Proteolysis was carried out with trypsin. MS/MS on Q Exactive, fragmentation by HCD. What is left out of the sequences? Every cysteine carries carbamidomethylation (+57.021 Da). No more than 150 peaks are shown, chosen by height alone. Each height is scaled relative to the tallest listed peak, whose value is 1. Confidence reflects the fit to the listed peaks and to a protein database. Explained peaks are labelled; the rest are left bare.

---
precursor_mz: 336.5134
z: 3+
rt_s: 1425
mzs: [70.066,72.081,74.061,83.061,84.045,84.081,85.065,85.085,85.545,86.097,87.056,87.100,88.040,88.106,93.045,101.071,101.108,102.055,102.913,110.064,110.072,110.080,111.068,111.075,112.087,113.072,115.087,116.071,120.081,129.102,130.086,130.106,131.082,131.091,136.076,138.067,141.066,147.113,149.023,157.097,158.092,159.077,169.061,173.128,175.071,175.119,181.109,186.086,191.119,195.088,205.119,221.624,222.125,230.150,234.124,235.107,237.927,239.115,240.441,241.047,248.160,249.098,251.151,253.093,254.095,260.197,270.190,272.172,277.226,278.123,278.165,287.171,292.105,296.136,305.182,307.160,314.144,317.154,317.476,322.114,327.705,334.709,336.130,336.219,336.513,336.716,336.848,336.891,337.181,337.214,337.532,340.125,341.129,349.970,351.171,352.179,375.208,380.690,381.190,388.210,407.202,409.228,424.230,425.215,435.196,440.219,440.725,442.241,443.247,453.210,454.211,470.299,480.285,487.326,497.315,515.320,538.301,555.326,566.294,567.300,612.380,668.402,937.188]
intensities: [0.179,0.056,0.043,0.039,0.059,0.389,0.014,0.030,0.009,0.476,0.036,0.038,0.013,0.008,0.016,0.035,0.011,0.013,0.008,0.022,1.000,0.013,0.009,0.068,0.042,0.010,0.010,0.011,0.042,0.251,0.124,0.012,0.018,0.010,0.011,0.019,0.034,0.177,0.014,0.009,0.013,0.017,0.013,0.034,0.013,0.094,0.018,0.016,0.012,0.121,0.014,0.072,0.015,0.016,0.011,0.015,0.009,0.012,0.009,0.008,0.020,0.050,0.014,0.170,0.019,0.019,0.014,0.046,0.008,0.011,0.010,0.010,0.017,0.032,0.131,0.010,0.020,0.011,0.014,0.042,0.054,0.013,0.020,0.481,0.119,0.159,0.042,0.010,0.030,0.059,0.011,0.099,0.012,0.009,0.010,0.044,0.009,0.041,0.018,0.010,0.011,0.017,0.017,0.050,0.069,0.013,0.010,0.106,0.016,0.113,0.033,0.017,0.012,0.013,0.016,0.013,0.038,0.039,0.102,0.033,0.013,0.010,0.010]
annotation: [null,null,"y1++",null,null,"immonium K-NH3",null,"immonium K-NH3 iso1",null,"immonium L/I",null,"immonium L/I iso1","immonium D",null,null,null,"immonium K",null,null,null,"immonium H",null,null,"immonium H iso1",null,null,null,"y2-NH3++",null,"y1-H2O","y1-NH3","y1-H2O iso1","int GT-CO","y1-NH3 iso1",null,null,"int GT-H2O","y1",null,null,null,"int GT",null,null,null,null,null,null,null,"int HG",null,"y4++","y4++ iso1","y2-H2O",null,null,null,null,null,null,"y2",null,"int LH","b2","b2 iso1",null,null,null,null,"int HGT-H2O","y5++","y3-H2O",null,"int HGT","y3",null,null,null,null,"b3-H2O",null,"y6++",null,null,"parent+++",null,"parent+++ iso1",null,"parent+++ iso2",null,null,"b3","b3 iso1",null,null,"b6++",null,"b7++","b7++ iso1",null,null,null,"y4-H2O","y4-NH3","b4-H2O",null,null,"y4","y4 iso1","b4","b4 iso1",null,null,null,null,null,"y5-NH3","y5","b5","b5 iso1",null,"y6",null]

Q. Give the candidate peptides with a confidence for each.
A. HDSLLHGTK [very high]

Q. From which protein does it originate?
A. DNA replication licensing factor MCM3 (Mcm3, P25206), residues 548 to 556.

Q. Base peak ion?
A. The peak at m/z 110.072 is immonium H: the immonium ion of histidine.

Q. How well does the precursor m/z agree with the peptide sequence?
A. -1.2 ppm, based on a calculated m/z of 336.5138.